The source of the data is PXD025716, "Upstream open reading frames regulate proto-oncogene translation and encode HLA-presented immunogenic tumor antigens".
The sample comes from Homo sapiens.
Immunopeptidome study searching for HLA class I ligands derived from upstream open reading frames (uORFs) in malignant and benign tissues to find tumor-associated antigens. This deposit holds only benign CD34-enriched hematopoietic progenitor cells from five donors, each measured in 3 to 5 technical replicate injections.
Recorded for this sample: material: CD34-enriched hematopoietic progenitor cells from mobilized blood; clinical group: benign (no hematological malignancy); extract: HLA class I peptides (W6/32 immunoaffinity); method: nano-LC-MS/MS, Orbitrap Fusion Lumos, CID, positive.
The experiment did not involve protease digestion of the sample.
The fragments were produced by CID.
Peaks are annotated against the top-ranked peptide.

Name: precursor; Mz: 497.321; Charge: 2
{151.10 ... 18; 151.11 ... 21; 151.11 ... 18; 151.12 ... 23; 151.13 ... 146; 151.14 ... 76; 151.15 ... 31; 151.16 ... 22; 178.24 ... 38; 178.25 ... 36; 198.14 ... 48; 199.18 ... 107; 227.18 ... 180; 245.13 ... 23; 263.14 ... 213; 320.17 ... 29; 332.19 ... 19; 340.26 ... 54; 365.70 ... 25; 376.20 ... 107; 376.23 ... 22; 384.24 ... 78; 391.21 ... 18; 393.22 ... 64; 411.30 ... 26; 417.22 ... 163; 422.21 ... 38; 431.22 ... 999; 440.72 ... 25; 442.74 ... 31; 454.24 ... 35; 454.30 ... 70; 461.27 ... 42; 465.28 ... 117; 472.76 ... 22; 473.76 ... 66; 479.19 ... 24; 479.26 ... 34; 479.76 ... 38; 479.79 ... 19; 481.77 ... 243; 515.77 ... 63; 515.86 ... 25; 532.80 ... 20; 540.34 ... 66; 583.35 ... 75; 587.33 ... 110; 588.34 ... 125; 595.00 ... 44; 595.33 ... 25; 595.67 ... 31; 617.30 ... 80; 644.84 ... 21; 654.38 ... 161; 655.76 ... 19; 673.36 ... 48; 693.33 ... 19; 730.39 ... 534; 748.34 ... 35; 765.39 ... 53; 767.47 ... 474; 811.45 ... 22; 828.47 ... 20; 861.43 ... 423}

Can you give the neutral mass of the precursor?
Computed: 992.627 Da. Method: (m/z − 1.00728) × 2.

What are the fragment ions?
454.30: y4
583.35: y5 +E
654.38: y6 +A
767.47: y7 +L
384.24: y7 2+
227.18: b2 +LL
340.26: b3 +L
411.30: b4 +A
540.34: b5 +E
199.18: a2

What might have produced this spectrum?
{"LLLAEPPLK": "very strong, 99%"}

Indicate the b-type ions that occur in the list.
b2, b3, b4 and b5.

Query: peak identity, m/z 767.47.
The peak at m/z 767.47 is the ion y7, which here means the last 7 residues (LAEPPLK), charge 1+.